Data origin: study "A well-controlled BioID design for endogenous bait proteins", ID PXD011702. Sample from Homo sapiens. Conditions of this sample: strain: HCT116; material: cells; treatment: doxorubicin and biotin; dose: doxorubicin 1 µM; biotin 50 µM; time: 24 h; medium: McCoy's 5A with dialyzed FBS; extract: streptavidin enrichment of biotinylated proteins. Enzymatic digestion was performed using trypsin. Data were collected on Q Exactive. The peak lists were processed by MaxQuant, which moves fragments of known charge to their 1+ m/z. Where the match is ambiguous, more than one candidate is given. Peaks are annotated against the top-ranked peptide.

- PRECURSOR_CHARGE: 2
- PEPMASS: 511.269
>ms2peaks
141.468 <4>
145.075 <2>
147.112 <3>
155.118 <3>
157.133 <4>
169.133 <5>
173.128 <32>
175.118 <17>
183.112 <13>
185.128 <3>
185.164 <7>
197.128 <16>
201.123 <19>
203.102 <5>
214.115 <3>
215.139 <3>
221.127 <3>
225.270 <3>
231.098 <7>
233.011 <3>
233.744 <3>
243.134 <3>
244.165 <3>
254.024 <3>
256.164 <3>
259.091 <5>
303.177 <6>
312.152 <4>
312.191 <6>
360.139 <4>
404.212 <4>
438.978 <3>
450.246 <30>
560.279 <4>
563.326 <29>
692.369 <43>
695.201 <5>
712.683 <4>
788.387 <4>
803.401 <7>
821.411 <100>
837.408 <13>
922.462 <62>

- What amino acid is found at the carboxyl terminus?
  Residue: arginine (R).

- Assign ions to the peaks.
  a2 173.128 | y1 175.118 | b2-H2O 183.112 | b2 201.123 | TE-CO internal 203.102 | EL-CO internal 215.139 | TE internal 231.098 | EL internal 243.134 | EE internal 259.091 | y2 303.177 | b3-H2O 312.152 | TEE internal 360.139 | y3 450.246 | y4 563.326 | y5 692.369 | y6-H2O 803.401 | y6 821.411 | y7 922.462

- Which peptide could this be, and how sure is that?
  1. VTEELFQR 99%

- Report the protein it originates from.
  Valine--tRNA ligase (VARS1, P26640), residues 1067 to 1074.

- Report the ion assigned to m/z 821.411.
  The identity of the m/z 821.411 peak is y6: the last 6 residues (EELFQR), charge 1+.

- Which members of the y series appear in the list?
  y1, y2, y3, y4, y5, y6 and y7.

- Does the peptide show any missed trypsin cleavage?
  None.